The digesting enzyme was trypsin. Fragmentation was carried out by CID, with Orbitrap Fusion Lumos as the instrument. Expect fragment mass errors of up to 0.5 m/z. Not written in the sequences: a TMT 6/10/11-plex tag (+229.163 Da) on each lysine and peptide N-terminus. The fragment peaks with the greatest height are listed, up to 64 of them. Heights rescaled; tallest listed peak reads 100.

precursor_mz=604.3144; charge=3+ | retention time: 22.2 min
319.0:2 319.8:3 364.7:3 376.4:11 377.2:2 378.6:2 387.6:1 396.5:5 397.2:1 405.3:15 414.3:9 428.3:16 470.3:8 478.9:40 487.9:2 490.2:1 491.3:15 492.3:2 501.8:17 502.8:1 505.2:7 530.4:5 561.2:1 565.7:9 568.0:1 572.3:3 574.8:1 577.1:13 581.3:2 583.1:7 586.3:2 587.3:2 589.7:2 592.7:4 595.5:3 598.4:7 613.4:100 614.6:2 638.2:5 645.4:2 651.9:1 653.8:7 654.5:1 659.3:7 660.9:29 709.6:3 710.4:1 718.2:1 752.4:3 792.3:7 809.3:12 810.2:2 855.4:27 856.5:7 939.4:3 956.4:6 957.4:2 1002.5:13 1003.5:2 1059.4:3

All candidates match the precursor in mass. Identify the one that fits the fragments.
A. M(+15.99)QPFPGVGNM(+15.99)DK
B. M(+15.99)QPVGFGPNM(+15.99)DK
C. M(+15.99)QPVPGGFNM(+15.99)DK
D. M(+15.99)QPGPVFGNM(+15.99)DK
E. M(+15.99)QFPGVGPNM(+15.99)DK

M(+15.99)QPGPVFGNM(+15.99)DK, candidate D. Number of matched b and y ions: 13 for A, 10 for B, 13 for C, 17 for D and 12 for E.

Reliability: 99%
Peak annotations:
491.3  y2
638.2  y3
319.8  y3²⁺
752.4  y4
809.3  y5
405.3  y5²⁺
956.4  y6
478.9  y6²⁺
577.1  y8²⁺
653.8  y10²⁺
505.2  b2
659.3  b4
855.4  b6
428.3  b6²⁺
1002.5  b7
501.8  b7²⁺
1059.4  b8
530.4  b8²⁺
660.9  b10²⁺
792.3  y5-NH3
939.4  y6-NH3
376.4  y1 or y4²⁺
492.3  y2 isotope
810.2  y5 isotope
856.5  b6 isotope
957.4  y6 isotope
1003.5  b7 isotope